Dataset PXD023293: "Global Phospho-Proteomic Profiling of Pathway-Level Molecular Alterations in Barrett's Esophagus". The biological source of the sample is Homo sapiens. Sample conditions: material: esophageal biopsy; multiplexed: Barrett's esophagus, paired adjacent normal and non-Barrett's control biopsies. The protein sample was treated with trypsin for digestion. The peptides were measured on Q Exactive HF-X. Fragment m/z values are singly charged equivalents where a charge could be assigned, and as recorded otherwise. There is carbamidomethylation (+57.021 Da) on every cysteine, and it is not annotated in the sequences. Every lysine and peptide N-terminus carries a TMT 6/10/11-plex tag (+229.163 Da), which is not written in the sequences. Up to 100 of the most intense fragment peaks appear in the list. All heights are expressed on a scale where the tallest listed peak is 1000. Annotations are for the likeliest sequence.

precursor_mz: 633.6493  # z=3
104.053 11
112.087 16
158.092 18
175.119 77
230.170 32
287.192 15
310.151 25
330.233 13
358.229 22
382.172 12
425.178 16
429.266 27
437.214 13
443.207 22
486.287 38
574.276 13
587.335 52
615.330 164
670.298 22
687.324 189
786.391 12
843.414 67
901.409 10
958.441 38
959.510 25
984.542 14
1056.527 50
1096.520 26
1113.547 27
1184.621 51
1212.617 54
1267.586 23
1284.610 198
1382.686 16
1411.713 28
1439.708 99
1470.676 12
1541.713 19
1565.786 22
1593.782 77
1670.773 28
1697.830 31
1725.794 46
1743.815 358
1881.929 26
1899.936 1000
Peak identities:
175.119,y1
574.276,y6
687.324,y7
786.391,y8
843.414,y9
958.441,y10
1284.610,y13
1470.676,y15
1541.713,y16
287.192,b1
358.229,b2
429.266,b3
486.287,b4
615.330,b5
1056.527,b9
1113.547,b10
1212.617,b11
1382.686,b13
1439.708,b14
1593.782,b16
158.092,y1-NH3
443.207,y4-NH3
670.298,y7-NH3
1267.586,y13-NH3
1096.520,b10-NH3
330.233,a2
587.335,a5
1184.621,a11
1411.713,a14
1565.786,a16
382.172,int(P[Oxidation]GGPG)
104.053,immonium M
112.087,immonium R-NH3
230.170,intact tag
Best candidate: GAAGEP[Oxidation]GRDGVP[Oxidation]GGPGMR
Probability correct: 0.65
Runners-up: n/a